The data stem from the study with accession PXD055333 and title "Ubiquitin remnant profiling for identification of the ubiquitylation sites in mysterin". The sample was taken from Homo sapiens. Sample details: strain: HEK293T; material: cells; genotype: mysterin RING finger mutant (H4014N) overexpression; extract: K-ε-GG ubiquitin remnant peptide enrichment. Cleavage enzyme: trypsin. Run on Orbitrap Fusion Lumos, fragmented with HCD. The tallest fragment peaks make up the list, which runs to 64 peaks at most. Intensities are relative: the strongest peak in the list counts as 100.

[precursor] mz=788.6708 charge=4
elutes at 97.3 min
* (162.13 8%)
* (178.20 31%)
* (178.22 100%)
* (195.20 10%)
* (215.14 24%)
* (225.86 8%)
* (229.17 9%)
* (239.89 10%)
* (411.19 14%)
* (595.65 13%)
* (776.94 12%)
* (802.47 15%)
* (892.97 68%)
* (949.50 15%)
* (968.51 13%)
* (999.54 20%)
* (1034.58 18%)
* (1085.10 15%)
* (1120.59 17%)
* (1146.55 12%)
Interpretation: EIADLGEALATAVIPQWQK[GG]DELRETLK
Estimated confidence: 55%
Also possible: EIADLGEALATAVIPQWQKDELRETLK[GG] - 5%
Peak annotations, assuming the first: [(215.14, "a2"), (411.19, "b4-H2O"), (595.65, "y13(3+)"), (892.97, "y13(2+)"), (949.50, "y14(2+)"), (1034.58, "y16(2+)"), (1085.10, "y17(2+)"), (1120.59, "y18(2+)")]